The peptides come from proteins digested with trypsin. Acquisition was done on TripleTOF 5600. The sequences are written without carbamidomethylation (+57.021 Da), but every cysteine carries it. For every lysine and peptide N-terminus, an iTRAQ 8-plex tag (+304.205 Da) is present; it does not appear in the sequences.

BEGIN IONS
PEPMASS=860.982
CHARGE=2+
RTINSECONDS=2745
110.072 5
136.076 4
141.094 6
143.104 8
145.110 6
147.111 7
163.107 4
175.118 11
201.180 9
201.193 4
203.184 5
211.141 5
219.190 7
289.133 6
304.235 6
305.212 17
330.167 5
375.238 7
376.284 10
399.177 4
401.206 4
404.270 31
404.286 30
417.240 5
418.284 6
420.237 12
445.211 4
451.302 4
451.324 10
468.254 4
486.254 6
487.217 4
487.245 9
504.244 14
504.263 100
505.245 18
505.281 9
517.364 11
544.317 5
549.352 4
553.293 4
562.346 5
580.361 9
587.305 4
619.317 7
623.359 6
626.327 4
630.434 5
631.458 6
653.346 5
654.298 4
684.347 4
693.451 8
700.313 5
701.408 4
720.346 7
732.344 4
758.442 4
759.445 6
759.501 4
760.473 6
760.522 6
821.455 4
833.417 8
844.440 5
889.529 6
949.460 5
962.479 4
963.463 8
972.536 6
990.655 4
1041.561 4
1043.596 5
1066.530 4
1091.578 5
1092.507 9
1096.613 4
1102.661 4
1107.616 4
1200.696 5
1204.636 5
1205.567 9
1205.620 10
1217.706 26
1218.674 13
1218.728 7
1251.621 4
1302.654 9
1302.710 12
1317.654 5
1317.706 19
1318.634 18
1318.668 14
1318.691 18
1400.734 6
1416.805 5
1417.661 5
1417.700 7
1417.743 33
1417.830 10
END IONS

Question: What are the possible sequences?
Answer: VLLEELTDPTMR
Certainty: 99%
Close rivals: -

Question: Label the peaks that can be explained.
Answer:
175.118  y1
289.133  y2-NH3
305.212  cleaved tag
330.167  int LTD
376.284  a1
404.286  b1
486.254  y4-H2O
487.245  y4-NH3
504.263  y4
517.364  b2
720.346  y6
759.501  b4
833.417  y7
962.479  y8
1102.661  b7
1217.706  b8
1317.654  y11

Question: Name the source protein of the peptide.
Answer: Ankyrin repeat and sterile alpha motif domain containing 1A (ANKS1A, A0ABI8A7W1), residues 187 to 198.

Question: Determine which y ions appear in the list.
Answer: y1, y4, y6, y7, y8 and y11.